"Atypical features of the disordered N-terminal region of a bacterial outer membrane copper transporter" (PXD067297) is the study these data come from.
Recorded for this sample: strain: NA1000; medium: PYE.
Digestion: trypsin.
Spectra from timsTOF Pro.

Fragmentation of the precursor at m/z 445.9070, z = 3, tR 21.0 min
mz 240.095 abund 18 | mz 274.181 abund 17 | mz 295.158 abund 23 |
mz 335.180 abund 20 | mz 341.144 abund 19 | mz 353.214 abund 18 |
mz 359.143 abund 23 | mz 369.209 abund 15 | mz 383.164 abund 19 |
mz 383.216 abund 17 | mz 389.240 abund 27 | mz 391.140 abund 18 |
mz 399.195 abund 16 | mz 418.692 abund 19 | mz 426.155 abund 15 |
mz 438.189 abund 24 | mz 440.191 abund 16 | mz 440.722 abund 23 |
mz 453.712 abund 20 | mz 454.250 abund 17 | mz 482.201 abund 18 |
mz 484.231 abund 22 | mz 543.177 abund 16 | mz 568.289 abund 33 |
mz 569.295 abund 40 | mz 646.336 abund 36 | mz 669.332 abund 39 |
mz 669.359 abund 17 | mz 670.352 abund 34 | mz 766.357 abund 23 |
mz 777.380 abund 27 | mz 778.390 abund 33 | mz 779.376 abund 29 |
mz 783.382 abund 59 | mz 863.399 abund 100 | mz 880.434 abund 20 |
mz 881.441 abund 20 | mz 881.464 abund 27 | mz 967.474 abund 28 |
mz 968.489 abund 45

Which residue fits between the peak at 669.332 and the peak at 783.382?
Taking the difference yields 114.050, in agreement with asparagine (N), residue mass 114.043.

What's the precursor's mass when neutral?
With 1.00728 as the proton mass, (m/z − 1.00728) × 3 = 1334.699 Da.

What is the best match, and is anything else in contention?
AIALSPNTNAAHR - near certain, 99%

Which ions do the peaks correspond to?
383.216 is y3 | 454.250 is y4 | 568.289 is y5 | 669.332 is y6 | 335.180 is y6(2+) | 783.382 is y7 | 880.434 is y8 | 440.722 is y8(2+) | 967.474 is y9 | 484.231 is y9(2+) | 766.357 is y7-17 | 863.399 is y8-17 | 369.209 is ALSP internal | 881.441 is y8 13C

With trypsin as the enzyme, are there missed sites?
No missed cleavages.